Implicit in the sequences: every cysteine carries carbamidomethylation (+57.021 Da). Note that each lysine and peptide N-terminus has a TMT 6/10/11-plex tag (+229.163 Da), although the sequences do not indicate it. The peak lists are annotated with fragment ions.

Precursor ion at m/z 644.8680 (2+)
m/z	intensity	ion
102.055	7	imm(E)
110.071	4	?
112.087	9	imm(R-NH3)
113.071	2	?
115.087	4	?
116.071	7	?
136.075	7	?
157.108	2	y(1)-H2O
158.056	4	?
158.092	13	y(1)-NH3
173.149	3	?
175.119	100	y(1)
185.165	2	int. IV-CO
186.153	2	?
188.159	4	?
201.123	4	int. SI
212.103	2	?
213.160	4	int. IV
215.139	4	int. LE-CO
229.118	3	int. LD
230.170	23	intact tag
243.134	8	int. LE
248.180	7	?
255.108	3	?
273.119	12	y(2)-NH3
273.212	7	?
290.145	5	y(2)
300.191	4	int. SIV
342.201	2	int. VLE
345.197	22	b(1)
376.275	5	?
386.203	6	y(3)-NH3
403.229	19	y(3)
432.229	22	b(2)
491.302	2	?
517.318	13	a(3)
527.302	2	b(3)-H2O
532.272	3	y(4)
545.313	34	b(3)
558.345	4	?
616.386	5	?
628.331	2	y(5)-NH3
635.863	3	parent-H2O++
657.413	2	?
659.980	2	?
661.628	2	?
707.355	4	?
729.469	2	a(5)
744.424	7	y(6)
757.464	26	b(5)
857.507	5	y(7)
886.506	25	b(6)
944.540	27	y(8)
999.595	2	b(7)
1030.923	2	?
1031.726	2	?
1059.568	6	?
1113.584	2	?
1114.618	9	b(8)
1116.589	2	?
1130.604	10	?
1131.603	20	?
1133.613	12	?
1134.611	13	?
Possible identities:
  DSIVLELDR: high
Modifications: only the fixed ones
Formula: C53[13C]4H98N13[15N]O19
Error: -1.8 ppm
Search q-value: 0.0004

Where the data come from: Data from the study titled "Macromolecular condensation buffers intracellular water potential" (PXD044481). Material from Mus musculus was analysed. Conditions of this sample: material: primary lung fibroblasts; tmt channels: control, hypoosmotic, hyperosmotic, low temperature, high temperature (duplicates) mixed in one run. Enzyme: trypsin. Data were collected with HCD fragmentation on Q Exactive.